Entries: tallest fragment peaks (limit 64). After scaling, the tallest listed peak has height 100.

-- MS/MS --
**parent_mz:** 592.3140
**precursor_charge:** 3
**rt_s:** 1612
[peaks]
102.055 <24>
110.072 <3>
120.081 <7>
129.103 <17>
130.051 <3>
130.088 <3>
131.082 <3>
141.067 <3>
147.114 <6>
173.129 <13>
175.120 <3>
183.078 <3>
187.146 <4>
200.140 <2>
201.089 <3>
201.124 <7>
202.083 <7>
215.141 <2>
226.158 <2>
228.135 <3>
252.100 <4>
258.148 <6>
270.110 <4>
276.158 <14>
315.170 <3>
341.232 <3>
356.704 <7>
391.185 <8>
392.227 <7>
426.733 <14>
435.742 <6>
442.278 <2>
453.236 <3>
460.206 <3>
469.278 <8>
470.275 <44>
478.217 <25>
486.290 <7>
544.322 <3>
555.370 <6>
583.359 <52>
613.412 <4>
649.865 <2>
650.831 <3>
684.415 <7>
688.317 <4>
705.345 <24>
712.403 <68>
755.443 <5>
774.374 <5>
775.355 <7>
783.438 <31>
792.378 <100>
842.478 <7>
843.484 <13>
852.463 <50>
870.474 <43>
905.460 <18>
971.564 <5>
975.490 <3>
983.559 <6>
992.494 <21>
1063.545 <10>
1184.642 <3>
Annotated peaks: imm. E = 102.06 | y1-H2O = 129.10 | y1-NH3 = 130.09 | y1 = 147.11 | int SI-CO = 173.13 | int AE-H2O = 183.08 | int NL-CO = 200.14 | int AE = 201.09 | int SI = 201.12 | int SN = 202.08 | int NL = 228.14 | y2-H2O = 258.15 | y2 = 276.16 | int ISN = 315.17 | b3 = 341.23 | b6^2 = 356.70 | y3 = 391.19 | b7^2 = 392.23 | b8-H2O^2 = 426.73 | b8^2 = 435.74 | a4 = 442.28 | y8^2 = 453.24 | y4-H2O = 460.21 | b4 = 470.28 | y4 = 478.22 | b5 = 583.36 | y6-NH3 = 688.32 | y6 = 705.35 | b6 = 712.40 | a7 = 755.44 | y7-H2O = 774.37 | y7-NH3 = 775.36 | b7 = 783.44 | y7 = 792.38 | a8 = 842.48 | b8-H2O = 852.46 | b8 = 870.47 | y8 = 905.46 | b9 = 983.56 | y9 = 992.49 | b11 = 1184.64
Peptide call: RLAEIEASISNLSDEK, 0.99
Elemental formula: C74H127N21O29
Calculated monoisotopic mass: 1773.9109 Da
Explained intensity: 86%
Backbone bonds with an ion: 13 of 15
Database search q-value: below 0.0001
Observed mass: 1773.920 Da

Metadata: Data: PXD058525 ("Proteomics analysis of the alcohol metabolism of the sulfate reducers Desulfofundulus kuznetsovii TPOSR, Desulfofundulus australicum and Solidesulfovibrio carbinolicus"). The sample: material: cells; genotype: wild type; treatment: electron donor: ethanol; dose: 20 mM; medium: sulfate basal medium with cobalt and vitamin B12; time: mid-exponential phase. The digestion used trypsin. Recorded with HCD fragmentation (instrument: Orbitrap Exploris 480).